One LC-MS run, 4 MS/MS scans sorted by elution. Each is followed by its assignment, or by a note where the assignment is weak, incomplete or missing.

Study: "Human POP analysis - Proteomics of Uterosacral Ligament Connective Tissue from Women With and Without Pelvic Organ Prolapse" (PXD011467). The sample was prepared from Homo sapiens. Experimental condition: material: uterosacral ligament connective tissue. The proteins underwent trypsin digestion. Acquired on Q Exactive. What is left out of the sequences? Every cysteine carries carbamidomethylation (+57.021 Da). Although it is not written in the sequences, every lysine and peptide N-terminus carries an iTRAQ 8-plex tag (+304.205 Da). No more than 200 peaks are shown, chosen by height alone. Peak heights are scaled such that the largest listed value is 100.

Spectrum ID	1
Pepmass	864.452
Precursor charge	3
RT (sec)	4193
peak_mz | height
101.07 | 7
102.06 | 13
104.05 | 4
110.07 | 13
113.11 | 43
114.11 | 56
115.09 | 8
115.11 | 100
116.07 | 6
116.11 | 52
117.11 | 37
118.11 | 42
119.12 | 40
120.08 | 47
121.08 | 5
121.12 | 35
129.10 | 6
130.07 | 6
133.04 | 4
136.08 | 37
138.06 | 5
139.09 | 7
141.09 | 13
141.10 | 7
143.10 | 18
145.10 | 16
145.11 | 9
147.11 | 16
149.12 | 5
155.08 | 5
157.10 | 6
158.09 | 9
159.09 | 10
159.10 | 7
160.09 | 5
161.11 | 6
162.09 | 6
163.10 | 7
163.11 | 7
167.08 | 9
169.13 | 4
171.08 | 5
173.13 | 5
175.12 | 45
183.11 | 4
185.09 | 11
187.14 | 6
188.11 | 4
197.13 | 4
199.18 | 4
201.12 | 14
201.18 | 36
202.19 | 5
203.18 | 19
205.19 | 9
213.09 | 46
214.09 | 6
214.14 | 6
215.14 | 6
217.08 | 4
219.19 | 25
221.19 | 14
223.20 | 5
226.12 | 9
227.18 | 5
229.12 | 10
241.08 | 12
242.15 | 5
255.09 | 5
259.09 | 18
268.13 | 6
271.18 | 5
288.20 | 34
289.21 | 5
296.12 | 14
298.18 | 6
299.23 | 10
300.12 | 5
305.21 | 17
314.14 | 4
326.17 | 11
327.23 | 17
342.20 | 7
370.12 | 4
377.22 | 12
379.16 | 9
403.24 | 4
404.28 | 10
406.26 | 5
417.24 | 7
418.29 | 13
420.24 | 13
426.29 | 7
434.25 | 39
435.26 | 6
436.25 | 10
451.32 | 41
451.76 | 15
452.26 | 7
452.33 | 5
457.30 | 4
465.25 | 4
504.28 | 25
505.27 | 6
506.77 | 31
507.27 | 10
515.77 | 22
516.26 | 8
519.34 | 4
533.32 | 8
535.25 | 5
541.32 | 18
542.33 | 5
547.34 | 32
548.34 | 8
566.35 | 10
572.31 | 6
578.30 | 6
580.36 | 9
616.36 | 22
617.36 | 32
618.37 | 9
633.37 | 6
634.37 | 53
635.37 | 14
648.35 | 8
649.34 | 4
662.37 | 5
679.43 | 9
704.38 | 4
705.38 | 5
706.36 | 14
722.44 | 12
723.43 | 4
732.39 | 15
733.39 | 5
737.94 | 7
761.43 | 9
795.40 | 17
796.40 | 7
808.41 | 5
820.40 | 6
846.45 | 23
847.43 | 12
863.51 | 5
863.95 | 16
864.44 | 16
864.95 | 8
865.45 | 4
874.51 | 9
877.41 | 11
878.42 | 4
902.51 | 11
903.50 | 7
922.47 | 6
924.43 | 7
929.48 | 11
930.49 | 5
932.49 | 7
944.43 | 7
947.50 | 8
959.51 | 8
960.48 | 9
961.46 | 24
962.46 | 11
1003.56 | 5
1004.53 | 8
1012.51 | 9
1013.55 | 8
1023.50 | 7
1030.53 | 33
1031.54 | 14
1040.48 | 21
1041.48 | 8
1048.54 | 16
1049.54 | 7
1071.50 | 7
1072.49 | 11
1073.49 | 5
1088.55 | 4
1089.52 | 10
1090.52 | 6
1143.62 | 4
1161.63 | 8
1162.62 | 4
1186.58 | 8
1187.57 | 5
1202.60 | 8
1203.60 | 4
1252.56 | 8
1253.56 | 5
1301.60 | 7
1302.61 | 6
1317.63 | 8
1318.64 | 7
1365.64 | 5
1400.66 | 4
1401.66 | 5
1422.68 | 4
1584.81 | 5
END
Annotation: [(175.12, "y1 +R"), (288.20, "y2 +L"), (417.24, "y3 +E"), (504.28, "y4 +S"), (617.36, "y5 +I"), (732.39, "y6 +D"), (961.46, "y8 +NN(deam)"), (1089.52, "y9 +Q"), (1202.60, "y10 +L"), (1317.63, "y11 +D"), (434.25, "b1 +E"), (547.34, "b2 +I"), (634.37, "b3 +S"), (846.45, "b5 +PD"), (947.50, "b6 +T"), (1048.54, "b7 +T"), (1161.63, "b8 +L"), (158.09, "y1-NH3"), (271.18, "y2-NH3"), (944.43, "y8-NH3"), (1071.50, "y9-H2O"), (1072.49, "y9-NH3"), (616.36, "b3-H2O"), (929.48, "b6-H2O"), (1030.53, "b7-H2O"), (1143.62, "b8-H2O"), (406.26, "a1"), (519.34, "a2"), (864.44, "prec+++"), (296.12, "int. PDT-H2O"), (298.18, "int. ISP"), (300.12, "int. SPD"), (314.14, "int. PDT"), (342.20, "int. LLD"), (101.07, "immonium Q"), (102.06, "immonium E"), (113.11, "reporter ion"), (114.11, "reporter ion"), (115.11, "reporter ion"), (116.11, "reporter ion"), (117.11, "reporter ion"), (118.11, "reporter ion"), (119.12, "reporter ion"), (121.12, "reporter ion"), (289.21, "y2 isotope"), (435.26, "b1 isotope"), (548.34, "b2 isotope"), (618.37, "y5 isotope"), (635.37, "b3 isotope"), (733.39, "y6 isotope"), (930.49, "b6-H2O isotope"), (962.46, "y8 isotope"), (1031.54, "b7-H2O isotope"), (1073.49, "y9-NH3 isotope"), (1090.52, "y9 isotope"), (1162.62, "b8 isotope"), (1203.60, "y10 isotope"), (1318.64, "y11 isotope")]
Peptide: EISPDTTLLDLQNN(deam)DISELR
Probability correct: 0.95
Not ruled out: nothing close
Modifications: deamidation on N14
Elemental formula: C103[13C]7H183N28[15N]O42
Matched intensity: 44%
Measured neutral mass: 2590.334 Da
Order taken from the database: P4-D5, N13-N14

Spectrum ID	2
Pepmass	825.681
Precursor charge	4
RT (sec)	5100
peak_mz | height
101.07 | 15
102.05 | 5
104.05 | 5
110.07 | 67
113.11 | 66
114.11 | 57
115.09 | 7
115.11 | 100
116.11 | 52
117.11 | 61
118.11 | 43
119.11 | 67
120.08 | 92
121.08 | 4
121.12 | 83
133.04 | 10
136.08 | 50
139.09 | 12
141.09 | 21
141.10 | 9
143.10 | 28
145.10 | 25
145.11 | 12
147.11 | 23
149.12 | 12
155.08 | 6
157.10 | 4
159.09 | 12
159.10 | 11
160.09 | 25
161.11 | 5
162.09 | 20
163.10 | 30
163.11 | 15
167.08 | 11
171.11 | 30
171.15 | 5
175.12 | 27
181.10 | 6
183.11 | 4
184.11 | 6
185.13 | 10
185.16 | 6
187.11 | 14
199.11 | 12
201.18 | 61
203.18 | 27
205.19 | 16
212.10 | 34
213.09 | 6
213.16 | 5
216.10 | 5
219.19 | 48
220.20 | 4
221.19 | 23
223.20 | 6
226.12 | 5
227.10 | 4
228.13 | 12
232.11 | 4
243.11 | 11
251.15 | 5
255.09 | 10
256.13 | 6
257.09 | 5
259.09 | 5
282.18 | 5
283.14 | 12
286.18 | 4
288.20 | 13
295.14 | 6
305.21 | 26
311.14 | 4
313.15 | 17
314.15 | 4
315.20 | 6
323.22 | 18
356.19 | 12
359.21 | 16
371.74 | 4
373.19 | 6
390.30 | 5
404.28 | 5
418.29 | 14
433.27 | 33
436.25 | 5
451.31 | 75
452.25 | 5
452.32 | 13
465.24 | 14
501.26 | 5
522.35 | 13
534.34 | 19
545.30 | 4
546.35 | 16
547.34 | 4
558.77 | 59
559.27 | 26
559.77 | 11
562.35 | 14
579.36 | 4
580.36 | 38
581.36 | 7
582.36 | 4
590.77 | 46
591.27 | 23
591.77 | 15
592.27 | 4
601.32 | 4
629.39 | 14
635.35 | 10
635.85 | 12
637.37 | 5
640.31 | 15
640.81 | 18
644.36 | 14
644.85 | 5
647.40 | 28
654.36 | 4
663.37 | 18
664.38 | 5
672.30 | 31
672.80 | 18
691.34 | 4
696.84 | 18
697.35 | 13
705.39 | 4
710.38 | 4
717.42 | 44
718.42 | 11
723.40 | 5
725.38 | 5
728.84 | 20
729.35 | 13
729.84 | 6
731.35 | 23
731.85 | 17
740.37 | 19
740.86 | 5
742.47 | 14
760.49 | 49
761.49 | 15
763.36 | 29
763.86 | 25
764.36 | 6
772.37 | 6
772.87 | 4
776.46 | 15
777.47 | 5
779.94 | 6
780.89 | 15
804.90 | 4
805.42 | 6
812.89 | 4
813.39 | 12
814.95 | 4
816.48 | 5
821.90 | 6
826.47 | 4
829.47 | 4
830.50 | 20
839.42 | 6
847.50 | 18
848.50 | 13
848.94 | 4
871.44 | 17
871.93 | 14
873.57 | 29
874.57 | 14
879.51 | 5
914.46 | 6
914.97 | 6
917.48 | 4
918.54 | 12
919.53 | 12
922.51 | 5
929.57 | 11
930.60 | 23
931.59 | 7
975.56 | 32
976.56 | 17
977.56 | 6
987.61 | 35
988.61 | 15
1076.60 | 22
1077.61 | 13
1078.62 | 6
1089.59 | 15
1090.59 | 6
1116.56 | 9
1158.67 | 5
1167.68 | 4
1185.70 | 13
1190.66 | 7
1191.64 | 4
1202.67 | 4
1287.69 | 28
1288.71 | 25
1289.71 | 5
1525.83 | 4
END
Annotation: [(451.31, "y1 +K"), (580.36, "y2 +E"), (717.42, "y3 +H"), (359.21, "y3++"), (830.50, "y4 +L"), (929.57, "y5 +V"), (1089.59, "y6 +C"), (545.30, "y6++"), (1202.67, "y7 +L"), (590.77, "b7++"), (672.30, "b8++ +Y"), (728.84, "b9++ +L"), (772.37, "b10++ +S"), (821.90, "b11++ +V"), (871.44, "b12++ +V"), (562.35, "y2-H2O"), (763.36, "b10-H2O++"), (812.89, "b11-H2O++"), (813.39, "b11-NH3++"), (286.18, "int. SVV"), (356.19, "int. LNQ"), (373.19, "int. LCV"), (101.07, "immonium Q"), (102.05, "immonium E"), (104.05, "immonium M"), (110.07, "immonium H"), (133.04, "immonium C(cam)"), (136.08, "immonium Y"), (113.11, "reporter ion"), (114.11, "reporter ion"), (115.11, "reporter ion"), (116.11, "reporter ion"), (117.11, "reporter ion"), (118.11, "reporter ion"), (119.11, "reporter ion"), (121.12, "reporter ion"), (452.32, "y1 isotope"), (672.80, "b8++ isotope"), (718.42, "y3 isotope"), (729.35, "b9++ isotope"), (729.84, "b9++ 2nd isotope"), (763.86, "b10-H2O++ isotope"), (764.36, "b10-H2O++ 2nd isotope"), (772.87, "b10++ isotope"), (1090.59, "y6 isotope")]
Peptide: RM(ox)PCAEDYLSVVLNQLCVLHEK with an M+1 precursor
Probability correct: 0.40
Not ruled out: RM(ox)PCAEDYLSVVLN(deam)QLCVLHEK (confidence 0.25); RM(ox)PCAEDYLSVVLNQ(deam)LCVLHEK (confidence 0.10); RMP(ox)CAEDYLSVVLN(deam)QLCVLHEK (confidence 0.10)
Measured neutral mass: 3298.695 Da (M+1 peak)

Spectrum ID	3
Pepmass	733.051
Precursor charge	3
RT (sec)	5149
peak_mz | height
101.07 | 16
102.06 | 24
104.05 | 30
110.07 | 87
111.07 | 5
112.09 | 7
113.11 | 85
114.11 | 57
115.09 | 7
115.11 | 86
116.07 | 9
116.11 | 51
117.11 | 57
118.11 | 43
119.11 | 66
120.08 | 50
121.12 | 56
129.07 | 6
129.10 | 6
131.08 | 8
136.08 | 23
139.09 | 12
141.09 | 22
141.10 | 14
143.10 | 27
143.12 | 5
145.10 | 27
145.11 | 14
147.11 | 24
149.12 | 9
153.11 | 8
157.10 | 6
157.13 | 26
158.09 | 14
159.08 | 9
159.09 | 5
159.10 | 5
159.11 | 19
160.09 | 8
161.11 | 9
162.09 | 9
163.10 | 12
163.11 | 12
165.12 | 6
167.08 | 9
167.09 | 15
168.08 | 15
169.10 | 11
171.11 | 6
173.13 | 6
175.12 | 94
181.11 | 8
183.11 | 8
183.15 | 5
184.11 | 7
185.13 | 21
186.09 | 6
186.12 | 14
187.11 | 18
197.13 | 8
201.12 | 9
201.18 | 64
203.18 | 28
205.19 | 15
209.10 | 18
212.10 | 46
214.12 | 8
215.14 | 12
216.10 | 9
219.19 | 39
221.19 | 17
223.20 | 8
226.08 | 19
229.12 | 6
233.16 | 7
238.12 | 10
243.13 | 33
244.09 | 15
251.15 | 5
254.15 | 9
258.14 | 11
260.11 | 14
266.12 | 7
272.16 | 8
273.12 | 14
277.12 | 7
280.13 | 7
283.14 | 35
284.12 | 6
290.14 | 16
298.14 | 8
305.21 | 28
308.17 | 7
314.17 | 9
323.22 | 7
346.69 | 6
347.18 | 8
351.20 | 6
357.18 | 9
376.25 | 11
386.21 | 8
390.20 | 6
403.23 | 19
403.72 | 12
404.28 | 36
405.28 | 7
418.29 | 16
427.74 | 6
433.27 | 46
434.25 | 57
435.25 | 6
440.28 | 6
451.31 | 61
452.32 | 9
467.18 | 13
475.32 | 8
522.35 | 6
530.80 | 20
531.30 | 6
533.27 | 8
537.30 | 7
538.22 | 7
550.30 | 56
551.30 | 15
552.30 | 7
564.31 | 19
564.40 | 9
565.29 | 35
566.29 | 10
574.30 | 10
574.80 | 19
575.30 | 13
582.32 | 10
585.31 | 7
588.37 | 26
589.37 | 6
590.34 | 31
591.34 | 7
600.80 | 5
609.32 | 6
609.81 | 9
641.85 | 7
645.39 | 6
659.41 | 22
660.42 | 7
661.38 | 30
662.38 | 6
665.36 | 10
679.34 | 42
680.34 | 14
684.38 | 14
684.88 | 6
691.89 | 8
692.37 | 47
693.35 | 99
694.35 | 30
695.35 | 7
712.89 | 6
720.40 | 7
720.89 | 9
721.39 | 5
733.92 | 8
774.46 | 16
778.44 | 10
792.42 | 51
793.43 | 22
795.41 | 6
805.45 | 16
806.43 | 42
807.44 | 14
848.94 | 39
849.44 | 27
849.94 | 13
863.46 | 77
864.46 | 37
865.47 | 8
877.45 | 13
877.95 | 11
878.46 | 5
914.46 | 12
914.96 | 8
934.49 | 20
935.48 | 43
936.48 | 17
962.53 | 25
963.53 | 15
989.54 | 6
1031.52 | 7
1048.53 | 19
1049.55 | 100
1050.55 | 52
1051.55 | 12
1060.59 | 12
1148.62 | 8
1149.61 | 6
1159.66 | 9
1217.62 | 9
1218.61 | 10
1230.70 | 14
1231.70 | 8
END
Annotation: [(175.12, "y1 +R"), (290.14, "y2 +D"), (403.23, "y3 +L"), (550.30, "y4 +F"), (679.34, "y5 +E"), (792.42, "y6 +L"), (863.46, "y7 +A"), (962.53, "y8 +V"), (1049.55, "y9 +S"), (1148.62, "y10 +V"), (433.27, "b1 +Q"), (564.31, "b2 +M"), (693.35, "b3 +Q(deam)"), (806.43, "b4 +L"), (935.48, "b5 +E"), (158.09, "y1-NH3"), (273.12, "y2-NH3"), (386.21, "y3-NH3"), (533.27, "y4-NH3"), (1031.52, "b6-H2O"), (1217.62, "b8-H2O"), (1218.61, "b8-NH3"), (665.36, "a3"), (778.44, "a4"), (258.14, "int. SVA"), (314.17, "int. ALE"), (357.18, "int. LEN"), (390.20, "int. LEF"), (101.07, "immonium Q"), (102.06, "immonium E"), (104.05, "immonium M"), (112.09, "immonium R-NH3"), (113.11, "reporter ion"), (114.11, "reporter ion"), (115.11, "reporter ion"), (116.11, "reporter ion"), (117.11, "reporter ion"), (118.11, "reporter ion"), (119.11, "reporter ion"), (121.12, "reporter ion"), (551.30, "y4 isotope"), (680.34, "y5 isotope"), (694.35, "b3 isotope"), (793.43, "y6 isotope"), (807.44, "b4 isotope"), (864.46, "y7 isotope"), (865.47, "y7 2nd isotope"), (936.48, "b5 isotope"), (963.53, "y8 isotope"), (1050.55, "y9 isotope"), (1051.55, "y9 2nd isotope"), (1149.61, "y10 isotope")]
Peptide: QMQ(deam)LENVSVALEFLDR
Probability correct: 0.65
Not ruled out: Q(deam)MQLENVSVALEFLDR (confidence 0.25)
Same sequence; the site is what is uncertain.
Measured neutral mass: 2196.131 Da

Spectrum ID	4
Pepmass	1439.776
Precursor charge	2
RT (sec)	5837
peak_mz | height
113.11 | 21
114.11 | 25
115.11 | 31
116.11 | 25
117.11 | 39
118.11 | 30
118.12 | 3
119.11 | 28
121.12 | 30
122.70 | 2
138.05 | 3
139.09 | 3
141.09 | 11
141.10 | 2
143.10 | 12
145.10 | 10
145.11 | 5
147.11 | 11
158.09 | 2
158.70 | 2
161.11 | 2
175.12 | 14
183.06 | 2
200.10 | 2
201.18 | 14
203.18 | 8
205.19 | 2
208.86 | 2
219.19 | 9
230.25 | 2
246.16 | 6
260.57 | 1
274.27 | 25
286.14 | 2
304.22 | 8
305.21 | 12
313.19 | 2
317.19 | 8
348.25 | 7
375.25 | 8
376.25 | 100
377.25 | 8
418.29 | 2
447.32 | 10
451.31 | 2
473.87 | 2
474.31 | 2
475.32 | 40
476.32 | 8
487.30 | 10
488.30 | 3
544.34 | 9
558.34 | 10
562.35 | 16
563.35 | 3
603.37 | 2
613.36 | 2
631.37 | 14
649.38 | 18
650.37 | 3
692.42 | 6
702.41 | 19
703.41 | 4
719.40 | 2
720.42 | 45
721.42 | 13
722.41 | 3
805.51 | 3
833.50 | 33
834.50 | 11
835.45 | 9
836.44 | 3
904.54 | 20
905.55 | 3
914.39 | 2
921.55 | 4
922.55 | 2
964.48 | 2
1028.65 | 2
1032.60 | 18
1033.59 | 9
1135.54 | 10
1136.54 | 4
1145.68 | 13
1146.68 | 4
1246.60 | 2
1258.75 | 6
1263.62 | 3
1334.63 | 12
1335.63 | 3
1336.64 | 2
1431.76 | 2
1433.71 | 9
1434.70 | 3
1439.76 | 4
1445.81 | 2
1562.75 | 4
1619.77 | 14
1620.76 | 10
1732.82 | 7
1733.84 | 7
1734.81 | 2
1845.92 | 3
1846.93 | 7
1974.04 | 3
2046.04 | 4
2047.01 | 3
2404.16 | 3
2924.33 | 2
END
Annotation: [(175.12, "y1 +R"), (246.16, "y2 +A"), (317.19, "y3 +A"), (487.30, "y5 +GI"), (558.34, "y6 +A"), (835.45, "y8 +NY"), (964.48, "y9 +E"), (1135.54, "y11 +GN"), (1263.62, "y12 +Q"), (1334.63, "y13 +A"), (1433.71, "y14 +V"), (1562.75, "y15 +E"), (1619.77, "y16 +G"), (1845.92, "y18 +LL"), (1974.04, "y19 +Q"), (376.25, "b1 +A"), (475.32, "b2 +V"), (562.35, "b3 +S"), (649.38, "b4 +S"), (720.42, "b5 +A"), (833.50, "b6 +I"), (904.54, "b7 +A"), (1032.60, "b8 +Q"), (1145.68, "b9 +L"), (1258.75, "b10 +L"), (158.09, "y1-NH3"), (1246.60, "y12-NH3"), (544.34, "b3-H2O"), (631.37, "b4-H2O"), (702.41, "b5-H2O"), (348.25, "a1"), (447.32, "a2"), (805.51, "a6"), (200.10, "int. AQ"), (286.14, "int. GEV"), (313.19, "int. IAQ"), (113.11, "reporter ion"), (114.11, "reporter ion"), (115.11, "reporter ion"), (116.11, "reporter ion"), (117.11, "reporter ion"), (118.11, "reporter ion"), (118.12, "reporter ion"), (119.11, "reporter ion"), (121.12, "reporter ion"), (377.25, "b1 isotope"), (476.32, "b2 isotope"), (488.30, "y5 isotope"), (563.35, "b3 isotope"), (703.41, "b5-H2O isotope"), (721.42, "b5 isotope"), (834.50, "b6 isotope"), (905.55, "b7 isotope"), (1033.59, "b8 isotope"), (1136.54, "y11 isotope"), (1146.68, "b9 isotope"), (1335.63, "y13 isotope"), (1336.64, "y13 2nd isotope"), (1434.70, "y14 isotope"), (1620.76, "y16 isotope"), (1846.93, "y18 isotope")]
Peptide: AVSSAIAQLLGEVAQGNENYAGIAAR with an M+1 precursor
Probability correct: 0.99
Not ruled out: nothing close
Modifications: only the fixed ones
Elemental formula: C117[13C]7H205N36[15N]O41
Matched intensity: 78%
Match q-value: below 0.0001
Measured neutral mass: 2877.537 Da (M+1 peak)
Order taken from the database: G16-N17, N19-Y20, G22-I23